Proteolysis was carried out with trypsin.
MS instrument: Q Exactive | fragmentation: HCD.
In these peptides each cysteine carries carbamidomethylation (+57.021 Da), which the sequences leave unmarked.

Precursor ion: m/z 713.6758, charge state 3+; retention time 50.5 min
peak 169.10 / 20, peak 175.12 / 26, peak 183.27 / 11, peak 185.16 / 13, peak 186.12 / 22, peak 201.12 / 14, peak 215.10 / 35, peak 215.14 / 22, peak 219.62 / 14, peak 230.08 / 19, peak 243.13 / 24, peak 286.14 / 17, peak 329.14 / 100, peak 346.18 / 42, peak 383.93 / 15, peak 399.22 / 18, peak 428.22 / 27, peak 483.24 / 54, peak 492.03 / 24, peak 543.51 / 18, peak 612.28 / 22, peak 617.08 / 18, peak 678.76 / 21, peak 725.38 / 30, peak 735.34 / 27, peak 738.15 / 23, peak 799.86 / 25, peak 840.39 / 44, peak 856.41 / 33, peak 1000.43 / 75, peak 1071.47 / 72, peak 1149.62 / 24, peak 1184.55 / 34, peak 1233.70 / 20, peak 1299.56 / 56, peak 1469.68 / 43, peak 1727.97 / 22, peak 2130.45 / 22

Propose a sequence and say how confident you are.
VDNVLEGIDLACDLEHGNR
Chance of being right: 0.99

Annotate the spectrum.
[(175.12, "y1"), (215.10, "b2"), (215.14, "LE-CO internal"), (230.08, "DN internal"), (243.13, "LE internal"), (286.14, "GID internal"), (329.14, "b3"), (346.18, "y3"), (428.22, "b4"), (483.24, "y4"), (612.28, "y5"), (725.38, "y6"), (735.34, "y13^2+"), (799.86, "y14^2+"), (840.39, "y7"), (856.41, "y15^2+"), (1000.43, "y8"), (1071.47, "y9"), (1184.55, "y10"), (1299.56, "y11"), (1469.68, "y13")]

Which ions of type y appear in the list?
y1, y3, y4, y5, y6, y7, y8, y9, y10, y11, y13, y14 and y15.

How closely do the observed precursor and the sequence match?
That is an error of -0.3 ppm, since the calculated m/z is 713.6760.

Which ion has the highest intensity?
The ion b3 gives the peak at m/z 329.14; it corresponds to the first 3 residues (VDN), charge 1+.

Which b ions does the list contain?
b2, b3 and b4.